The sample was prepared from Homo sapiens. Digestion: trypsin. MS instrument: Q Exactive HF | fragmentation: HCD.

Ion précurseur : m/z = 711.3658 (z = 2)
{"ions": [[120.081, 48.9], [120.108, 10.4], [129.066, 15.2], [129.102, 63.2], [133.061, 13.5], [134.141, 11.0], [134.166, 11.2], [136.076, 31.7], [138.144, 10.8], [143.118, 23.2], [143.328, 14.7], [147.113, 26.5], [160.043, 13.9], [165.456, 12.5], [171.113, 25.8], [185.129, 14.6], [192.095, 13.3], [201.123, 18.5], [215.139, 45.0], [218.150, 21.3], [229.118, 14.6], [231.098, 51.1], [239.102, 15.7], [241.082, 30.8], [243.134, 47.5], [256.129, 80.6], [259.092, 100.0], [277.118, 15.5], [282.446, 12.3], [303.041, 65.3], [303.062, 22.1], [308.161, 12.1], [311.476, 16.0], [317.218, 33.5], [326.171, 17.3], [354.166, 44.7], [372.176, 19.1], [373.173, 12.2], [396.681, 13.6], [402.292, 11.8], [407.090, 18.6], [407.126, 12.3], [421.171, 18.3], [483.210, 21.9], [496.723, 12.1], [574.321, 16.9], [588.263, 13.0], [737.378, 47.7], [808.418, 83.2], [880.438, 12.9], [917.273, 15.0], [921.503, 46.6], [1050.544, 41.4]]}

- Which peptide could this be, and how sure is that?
  EEIELAYEQVAK [99%]

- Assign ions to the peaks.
  129.102	y1-H2O
136.076	imm. Y
143.118	VA-CO internal
147.113	y1
171.113	VA internal
185.129	LA internal
201.123	y2-NH3
215.139	EI-CO internal
218.150	y2
231.098	a2
241.082	b2-H2O
243.134	EI internal
259.092	b2
317.218	y3
354.166	b3-H2O
372.176	b3
421.171	YEQ internal
483.210	b4-H2O
574.321	y5
737.378	y6
808.418	y7
921.503	y8
1050.544	y9

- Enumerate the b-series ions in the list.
  b2 and b3.